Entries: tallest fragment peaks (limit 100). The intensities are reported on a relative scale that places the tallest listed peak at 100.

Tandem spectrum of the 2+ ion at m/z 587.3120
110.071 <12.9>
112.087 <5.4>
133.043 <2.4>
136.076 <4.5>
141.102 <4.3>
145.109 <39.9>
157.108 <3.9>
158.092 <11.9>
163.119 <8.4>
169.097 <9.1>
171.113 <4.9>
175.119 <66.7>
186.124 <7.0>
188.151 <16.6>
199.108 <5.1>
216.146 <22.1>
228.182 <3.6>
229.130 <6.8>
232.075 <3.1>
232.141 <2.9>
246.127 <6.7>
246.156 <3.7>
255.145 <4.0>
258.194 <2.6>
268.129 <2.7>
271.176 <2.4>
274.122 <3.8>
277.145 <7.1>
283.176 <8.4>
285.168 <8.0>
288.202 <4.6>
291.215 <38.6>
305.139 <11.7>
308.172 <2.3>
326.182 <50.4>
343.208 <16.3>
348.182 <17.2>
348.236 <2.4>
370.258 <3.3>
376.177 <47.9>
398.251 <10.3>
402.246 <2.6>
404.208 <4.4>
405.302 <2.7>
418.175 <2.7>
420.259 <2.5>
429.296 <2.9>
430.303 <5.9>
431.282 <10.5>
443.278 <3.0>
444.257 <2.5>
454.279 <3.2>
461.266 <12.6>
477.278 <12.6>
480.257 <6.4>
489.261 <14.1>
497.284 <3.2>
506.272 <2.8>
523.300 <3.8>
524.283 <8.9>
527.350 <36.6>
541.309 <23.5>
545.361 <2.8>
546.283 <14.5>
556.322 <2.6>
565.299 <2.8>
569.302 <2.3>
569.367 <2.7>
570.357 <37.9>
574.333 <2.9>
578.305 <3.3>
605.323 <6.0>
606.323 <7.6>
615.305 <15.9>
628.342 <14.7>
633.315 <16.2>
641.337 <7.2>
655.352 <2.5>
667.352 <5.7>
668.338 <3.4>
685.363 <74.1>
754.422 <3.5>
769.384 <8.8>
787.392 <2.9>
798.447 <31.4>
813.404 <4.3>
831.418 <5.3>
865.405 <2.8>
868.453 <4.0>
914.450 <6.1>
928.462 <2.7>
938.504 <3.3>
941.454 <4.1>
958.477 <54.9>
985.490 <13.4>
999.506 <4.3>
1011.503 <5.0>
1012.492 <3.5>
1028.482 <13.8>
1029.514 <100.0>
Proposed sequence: (itraq4)-AC(cam)IGSPTPAR, probability 0.99
Calculated mass: 1172.6094 Da
Explained intensity: 58%
Bond coverage: 9 of 9
Neutral mass: 1172.609 Da
Order not fixed by the main ion series: none
Fragment matches:
mz,ion
175.12,y1+
246.16,y2+
343.21,y3+
444.26,y4+
541.31,y5+
628.34,y6+
685.36,y7+
798.45,y8+
958.48,y9+
216.15,b1+
376.18,b2+
489.26,b3+
546.28,b4+
633.32,b5+
831.42,b7+
928.46,b8+
999.51,b9+
157.11,y1-H2O+
158.09,y1-NH3+
229.13,y2-NH3+
326.18,y3-NH3+
523.30,y5-H2O+
524.28,y5-NH3+
667.35,y7-H2O+
668.34,y7-NH3+
941.45,y9-NH3+
615.31,b5-H2O+
813.40,b7-H2O+
188.15,a1+
348.18,a2+
461.27,a3+
605.32,a5+
578.31,precursor-H2O++
141.10,internal-PA-CO
169.10,internal-PA
171.11,internal-IG
199.11,internal-PT
246.13,internal-C(cam)I-CO
274.12,internal-C(cam)I
418.18,internal-C(cam)IGS
112.09,immonium R-NH3
133.04,immonium C(cam)
145.11,whole tag

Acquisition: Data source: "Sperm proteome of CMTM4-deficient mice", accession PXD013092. The analysed material came from Mus musculus. Sample conditions: material: sperm; itraq mix: Cmtm4 knockout and wild type. Enzyme: trypsin. Instrument of acquisition: Q Exactive.